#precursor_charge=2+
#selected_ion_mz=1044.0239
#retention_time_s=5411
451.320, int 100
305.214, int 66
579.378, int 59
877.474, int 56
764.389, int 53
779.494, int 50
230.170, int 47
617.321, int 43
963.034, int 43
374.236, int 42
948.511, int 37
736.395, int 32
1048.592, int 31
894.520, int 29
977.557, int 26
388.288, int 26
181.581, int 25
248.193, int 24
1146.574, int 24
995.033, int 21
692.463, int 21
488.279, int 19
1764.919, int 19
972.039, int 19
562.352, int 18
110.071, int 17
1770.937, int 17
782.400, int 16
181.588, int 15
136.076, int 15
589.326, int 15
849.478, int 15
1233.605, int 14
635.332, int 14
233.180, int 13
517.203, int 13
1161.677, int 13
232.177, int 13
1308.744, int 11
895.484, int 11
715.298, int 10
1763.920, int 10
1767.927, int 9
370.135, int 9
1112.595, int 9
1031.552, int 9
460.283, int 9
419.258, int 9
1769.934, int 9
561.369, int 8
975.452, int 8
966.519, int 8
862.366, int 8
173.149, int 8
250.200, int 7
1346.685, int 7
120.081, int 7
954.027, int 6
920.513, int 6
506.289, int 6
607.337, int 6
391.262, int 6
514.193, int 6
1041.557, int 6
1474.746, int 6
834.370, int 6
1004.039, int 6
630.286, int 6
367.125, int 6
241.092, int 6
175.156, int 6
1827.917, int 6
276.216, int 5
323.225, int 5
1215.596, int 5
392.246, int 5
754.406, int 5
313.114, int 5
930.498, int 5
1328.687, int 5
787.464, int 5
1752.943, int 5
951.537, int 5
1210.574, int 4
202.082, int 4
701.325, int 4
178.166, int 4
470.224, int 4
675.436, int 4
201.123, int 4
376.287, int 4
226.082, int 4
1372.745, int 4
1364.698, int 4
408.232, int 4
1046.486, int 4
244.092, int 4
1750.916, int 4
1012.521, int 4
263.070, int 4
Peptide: (+304.21)-S(+79.97)NEFLAM(+15.99)DSIQK(+304.21) [0.99]
Intensity explained: 49%
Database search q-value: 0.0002
Protein match: Putative E3 ubiquitin-protein ligase protein PFF1365c (PFF1365c, C6KTB7)
Location: 2368-2379
Species: Plasmodium falciparum
Observed mass: 2086.033 Da
Identified fragments: 120.081 Imm-F, 305.214 tag ion, 451.320 y1, 488.279 b2-H3PO4, 561.369 y2-H2O, 562.352 y2-NH3, 579.378 y2, 617.321 b3-H3PO4, 675.436 y3-NH3, 692.463 y3, 715.298 b3, 764.389 b4-H3PO4, 779.494 y4, 834.370 a4, 862.366 b4, 877.474 b5-H3PO4, 894.520 y5, 948.511 b6-H3PO4, 975.452 b5, 977.557 y6-CH4SO, 995.033 precursor-H3PO4++, 1041.557 y6, 1046.486 b6, 1048.592 y7-CH4SO, 1112.595 y7, 1161.677 y8-CH4SO, 1210.574 b8-H3PO4, 1308.744 y9-CH4SO, 1372.745 y9

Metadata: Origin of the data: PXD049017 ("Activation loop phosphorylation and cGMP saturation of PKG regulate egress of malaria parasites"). The sample under study is from Plasmodium falciparum 3D7. The study examines how stimulation loop phosphorylation (T695) and cGMP binding regulate the Plasmodium falciparum cGMP-dependent protein kinase PKG during egress. Schizonts from a PKG-GFP control line and rapamycin-treated T695A and T695E mutant lines were synchronised with compound 2, released for 15 minutes, and profiled by TMTpro 18-plex phosphoproteomics. All conditions are mixed in each run. Sample details: strain: 3D7; material: schizonts; treatment: compound 2 for 2 h then washout for 15 min; extract: phosphopeptides (SMOAC TiO2 and Fe-NTA), high pH reversed-phase fraction; tmt mix: PKG-GFP control, pkg T695A and pkg T695E lines (rapamycin treated), 3 biological x 2 technical replicates; fraction: 4. enzyme=trypsin. The spectra come from Orbitrap Eclipse, and fragmentation was by HCD.